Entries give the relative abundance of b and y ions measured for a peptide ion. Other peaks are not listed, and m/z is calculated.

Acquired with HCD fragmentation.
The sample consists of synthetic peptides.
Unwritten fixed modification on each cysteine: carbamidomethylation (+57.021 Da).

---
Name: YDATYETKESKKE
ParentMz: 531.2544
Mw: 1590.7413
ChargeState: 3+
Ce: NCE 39
m_z: [148.0604, 276.1554, 279.0975, 404.2504, 425.2375, 491.2824, 571.2904, 620.3250, 621.8143, 657.3328, 714.8463, 748.4199, 849.4677, 978.5102, 1141.5735]
ab: [17, 100, 83, 25, 17, 25, 33, 33, 33, 33, 25, 25, 67, 42, 33]
assignment: ["y1", "y2", "b2", "y3", "y7²⁺", "y4", "y9²⁺", "y5", "y10²⁺", "y11²⁺", "y12²⁺", "y6", "y7", "y8", "y9"]

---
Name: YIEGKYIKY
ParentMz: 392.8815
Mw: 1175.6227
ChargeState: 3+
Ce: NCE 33
m_z: [182.0812, 277.1547, 310.1761, 386.2236, 423.2602, 450.7449, 507.2870, 586.3235, 591.3137, 771.4399, 900.4825]
ab: [100, 17, 74, 13, 20, 10, 8, 22, 46, 27, 20]
assignment: ["y1", "b2", "y2", "y6²⁺", "y3", "y7²⁺", "y8²⁺", "y4", "b5", "y6", "y7"]

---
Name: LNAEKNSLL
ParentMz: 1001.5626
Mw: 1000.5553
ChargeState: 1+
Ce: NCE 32
m_z: [228.1343, 245.1860, 299.1714, 428.2140, 556.3090, 574.3559, 670.3519, 703.3985, 757.3839, 774.4356, 870.4680, 888.4785]
ab: [92, 4, 100, 82, 31, 93, 99, 22, 82, 26, 62, 14]
assignment: ["b2", "y2", "b3", "b4", "b5", "y5", "b6", "y6", "b7", "y7", "b8", "y8"]

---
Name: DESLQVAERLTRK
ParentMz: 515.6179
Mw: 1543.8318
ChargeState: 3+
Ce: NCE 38
m_z: [147.1128, 245.0768, 303.2139, 332.1089, 337.2270, 401.7483, 404.2616, 437.2669, 486.8011, 517.3456, 550.8304, 607.3724, 650.8884, 715.4097]
ab: [14, 42, 1, 10, 8, 2, 2, 16, 43, 3, 51, 29, 100, 2]
assignment: ["y1", "b2", "y2", "b3", "y5²⁺", "y6²⁺", "y3", "y7²⁺", "y8²⁺", "y4", "y9²⁺", "y10²⁺", "y11²⁺", "y12²⁺"]

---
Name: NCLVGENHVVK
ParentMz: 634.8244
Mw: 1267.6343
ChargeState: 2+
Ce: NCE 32
m_z: [147.1128, 246.1812, 275.0808, 345.2496, 388.1649, 391.7114, 441.2456, 482.3085, 487.2333, 497.7876, 577.8030, 596.3515, 725.3940, 782.4155, 881.4839, 924.3992, 994.5680, 1023.4677, 1122.5360]
ab: [10, 10, 100, 4, 63, 2, 2, 8, 4, 1, 4, 8, 6, 77, 60, 3, 35, 3, 2]
assignment: ["y1", "y2", "b2", "y3", "b3", "y7²⁺", "y8²⁺", "y4", "b4", "y9²⁺", "y10²⁺", "y5", "y6", "y7", "y8", "b8", "y9", "b9", "b10"]

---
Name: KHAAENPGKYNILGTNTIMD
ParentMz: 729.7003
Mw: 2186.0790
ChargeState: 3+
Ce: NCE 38
m_z: [134.0448, 265.0853, 266.1612, 326.1641, 337.1983, 403.2012, 408.2354, 467.2487, 537.2780, 548.7803, 605.8018, 651.3209, 662.3439, 718.8859, 747.3966, 748.3737, 797.9205, 805.3951, 854.9419, 905.4658, 933.4901, 1096.5535, 1210.5963, 1323.6804]
ab: [13, 100, 32, 3, 23, 2, 12, 5, 28, 3, 22, 66, 39, 20, 12, 6, 6, 19, 7, 4, 11, 3, 6, 5]
assignment: ["y1", "y2", "b2", "b6²⁺", "b3", "b8²⁺", "b4", "b9²⁺", "b5", "b10²⁺", "b11²⁺", "b6", "b12²⁺", "b13²⁺", "b14²⁺", "b7", "b15²⁺", "b8", "b16²⁺", "b17²⁺", "b9", "b10", "b11", "b12"]

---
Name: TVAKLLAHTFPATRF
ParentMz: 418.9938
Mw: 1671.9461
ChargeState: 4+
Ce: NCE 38
m_z: [166.0863, 201.1234, 296.1661, 322.1874, 417.7634, 423.2350, 468.2873, 488.7536, 494.2722, 513.3395, 591.3250, 637.3562, 697.4607, 738.3933, 834.5196, 839.4410, 976.4999, 1047.5370]
ab: [13, 33, 20, 20, 15, 71, 10, 5, 65, 4, 100, 4, 12, 15, 3, 18, 4, 3]
assignment: ["y1", "b2", "y5²⁺", "y2", "b8²⁺", "y3", "b9²⁺", "y8²⁺", "y4", "b5", "y5", "y11²⁺", "b7", "y6", "b8", "y7", "y8", "y9"]

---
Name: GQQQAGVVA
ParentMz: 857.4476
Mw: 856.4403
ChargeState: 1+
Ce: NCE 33
m_z: [186.0873, 314.1459, 442.2045, 513.2416, 570.2631, 669.3315]
ab: [68, 100, 54, 48, 31, 49]
assignment: ["b2", "b3", "b4", "b5", "b6", "b7"]

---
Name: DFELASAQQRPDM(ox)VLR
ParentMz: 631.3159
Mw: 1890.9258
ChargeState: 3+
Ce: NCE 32
m_z: [175.1190, 263.1026, 392.1452, 451.7475, 505.2293, 515.7767, 534.3068, 576.2664, 579.8060, 615.3246, 658.8406, 694.3592, 746.3865, 750.9012, 815.4225]
ab: [13, 67, 46, 2, 5, 5, 10, 2, 8, 16, 59, 100, 6, 70, 52]
assignment: ["y1", "b2", "b3", "y7²⁺", "b4", "y8²⁺", "y4", "b5", "y9²⁺", "y10²⁺", "y11²⁺", "y12²⁺", "y6", "y13²⁺", "y14²⁺"]

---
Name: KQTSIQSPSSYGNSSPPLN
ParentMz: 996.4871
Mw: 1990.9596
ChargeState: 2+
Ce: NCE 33
m_z: [133.0608, 246.1448, 257.1608, 343.1976, 358.2085, 440.2504, 527.2824, 558.3246, 686.3832, 773.4152, 957.5000, 1044.5320, 1207.5953, 1219.5590, 1378.6598]
ab: [2, 3, 1, 16, 1, 100, 4, 3, 4, 7, 1, 2, 2, 1, 1]
assignment: ["y1", "y2", "b2", "y3", "b3", "y4", "y5", "b5", "b6", "b7", "b9", "b10", "b11", "y12", "b13"]

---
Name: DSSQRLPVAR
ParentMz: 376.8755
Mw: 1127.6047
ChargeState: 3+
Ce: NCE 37
m_z: [175.1190, 203.0663, 221.6423, 246.1561, 345.2245, 356.2348, 420.2641, 442.2773, 463.7802, 507.2962, 555.3613, 574.2579]
ab: [89, 10, 9, 29, 25, 6, 15, 100, 40, 5, 20, 12]
assignment: ["y1", "b2", "y4²⁺", "y2", "y3", "y6²⁺", "y7²⁺", "y4", "y8²⁺", "y9²⁺", "y5", "b5"]

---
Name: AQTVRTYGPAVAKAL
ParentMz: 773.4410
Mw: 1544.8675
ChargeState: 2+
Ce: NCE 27
m_z: [200.1030, 203.1390, 301.1506, 331.2340, 402.2711, 487.7563, 501.3395, 523.2749, 556.3202, 572.8091, 608.3276, 657.3679, 669.4294, 672.3751, 673.8932, 707.8937, 726.4509, 820.4312, 877.4526, 1045.5425, 1144.6110, 1146.6630, 1215.6481, 1343.7430, 1346.7791]
ab: [7, 2, 2, 24, 18, 2, 3, 19, 3, 17, 8, 2, 2, 10, 1, 100, 3, 8, 8, 19, 47, 1, 59, 2, 2]
assignment: ["b2", "y2", "b3", "y3", "y4", "b9²⁺", "y5", "b10²⁺", "b5", "b11²⁺", "b12²⁺", "b6", "y7", "b13²⁺", "y13²⁺", "b14²⁺", "y8", "b7", "b8", "b10", "b11", "y11", "b12", "b13", "y13"]

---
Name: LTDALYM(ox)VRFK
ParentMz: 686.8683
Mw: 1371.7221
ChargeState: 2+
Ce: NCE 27
m_z: [147.1128, 215.1390, 330.1660, 401.2031, 450.2823, 522.2889, 540.2813, 549.3508, 579.8024, 630.3263, 677.3505, 696.3862, 859.4495, 972.5335, 1043.5707, 1158.5975]
ab: [57, 37, 28, 57, 20, 53, 15, 19, 61, 65, 100, 22, 100, 51, 23, 48]
assignment: ["y1", "b2", "b3", "b4", "y3", "y8²⁺", "b9²⁺", "y4", "y9²⁺", "y10²⁺", "b6", "y5", "y6", "y7", "y8", "y9"]